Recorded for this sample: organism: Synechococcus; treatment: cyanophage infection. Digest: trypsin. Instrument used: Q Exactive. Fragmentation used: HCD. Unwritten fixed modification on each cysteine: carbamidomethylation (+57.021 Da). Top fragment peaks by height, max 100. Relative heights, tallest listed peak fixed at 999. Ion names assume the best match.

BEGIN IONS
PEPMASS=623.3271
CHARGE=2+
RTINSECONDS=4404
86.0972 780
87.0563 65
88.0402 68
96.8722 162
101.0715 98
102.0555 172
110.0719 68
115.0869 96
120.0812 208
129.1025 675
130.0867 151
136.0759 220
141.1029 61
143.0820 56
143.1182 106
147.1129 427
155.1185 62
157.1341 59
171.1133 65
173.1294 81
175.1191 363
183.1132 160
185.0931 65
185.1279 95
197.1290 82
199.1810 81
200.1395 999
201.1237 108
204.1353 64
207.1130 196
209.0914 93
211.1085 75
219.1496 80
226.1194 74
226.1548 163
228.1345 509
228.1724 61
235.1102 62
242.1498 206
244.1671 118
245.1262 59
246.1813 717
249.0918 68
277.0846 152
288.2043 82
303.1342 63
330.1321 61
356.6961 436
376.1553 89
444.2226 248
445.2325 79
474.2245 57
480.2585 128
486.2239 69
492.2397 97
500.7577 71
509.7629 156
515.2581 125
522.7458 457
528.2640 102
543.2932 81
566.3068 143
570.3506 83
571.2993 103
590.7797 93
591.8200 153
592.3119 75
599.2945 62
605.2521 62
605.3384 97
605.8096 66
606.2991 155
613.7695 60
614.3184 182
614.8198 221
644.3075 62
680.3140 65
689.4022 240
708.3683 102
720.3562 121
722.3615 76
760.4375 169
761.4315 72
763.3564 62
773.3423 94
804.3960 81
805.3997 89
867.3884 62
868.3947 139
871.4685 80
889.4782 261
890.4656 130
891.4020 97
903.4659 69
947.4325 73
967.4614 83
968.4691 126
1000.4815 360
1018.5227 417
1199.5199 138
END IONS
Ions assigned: {"86.0972": "imm(L/I)", "87.0563": "a1", "102.0555": "imm(E)", "129.1025": "y1-H2O", "130.0867": "y1-NH3", "147.1129": "y1", "200.1395": "a2", "211.1085": "b2-NH3", "228.1345": "b2", "228.1724": "y2-H2O", "246.1813": "y2", "330.1321": "EEA internal", "444.2226": "PKW[+31.9898] internal", "486.2239": "b4", "500.7577": "y8-H2O++", "509.7629": "y8++", "515.2581": "APKW[+31.9898] internal", "543.2932": "PKW[+31.9898]V internal", "566.3068": "y9++", "614.3184": "precursor-H2O++", "614.8198": "precursor-NH3++", "689.4022": "y5", "760.4375": "y6", "871.4685": "y7-H2O", "889.4782": "y7", "1000.4815": "b8", "1018.5227": "y8"}
Rank 1: NLEEAPKW[+31.9898]VK, probability 0.85
Chemical formula: C56H88N14O18; Share of listed intensity explained: 48%; Cleavages seen: 7 of 9; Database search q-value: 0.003; Observed mass: 1244.640 Da; Residues whose order the peaks leave open: P6-W8